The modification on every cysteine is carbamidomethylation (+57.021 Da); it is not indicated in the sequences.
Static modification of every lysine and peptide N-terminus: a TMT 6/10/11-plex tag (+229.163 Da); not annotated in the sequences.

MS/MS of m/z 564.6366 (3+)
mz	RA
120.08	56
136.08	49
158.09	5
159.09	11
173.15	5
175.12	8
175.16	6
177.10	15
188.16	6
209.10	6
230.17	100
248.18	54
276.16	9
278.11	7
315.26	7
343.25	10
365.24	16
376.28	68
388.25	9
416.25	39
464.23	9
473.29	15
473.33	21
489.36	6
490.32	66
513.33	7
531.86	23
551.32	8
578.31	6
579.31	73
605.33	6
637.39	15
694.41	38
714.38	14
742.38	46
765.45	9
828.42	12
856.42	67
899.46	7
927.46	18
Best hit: WYYNAAGFNK
Est. probability: 0.99
Alternative assignments: nothing close
Modifications: only the fixed ones
Formula: C76[13C]8H116N16[15N]2O19
Monoisotopic mass: 1690.8873 Da
Precursor mass error: +0.4 ppm
Share of listed intensity explained: 76%
Bonds covered: 9 of 9
Source protein: Cytochrome b-c1 complex subunit 7 (UQCRB, P14927)
Precursor neutral mass: 1690.888 Da
Order taken from the database: none
Marked peaks: Imm-F 120.08, Imm-Y 136.08, Imm-W 159.09, cleaved tag 230.17, int. YN 278.11, y1 376.28, a1 388.25, b1 416.25, y2-NH3 473.29, y2 490.32, a2 551.32, b2 579.31, y3 637.39, y4 694.41, a3 714.38, b3 742.38, y5 765.45, a4 828.42, b4 856.42, a5 899.46, b5 927.46

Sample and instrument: Taxonomy: Homo sapiens. Recorded for this sample: material: lung tissue; clinical group: never-smoker lung adenocarcinoma without EGFR or ALK alteration; extract: tryptic peptides, high-pH reversed-phase fraction, global proteome; fraction: 13. Enzymatic digestion was performed using trypsin. Tandem mass spectra were obtained on Q Exactive by means of HCD fragmentation.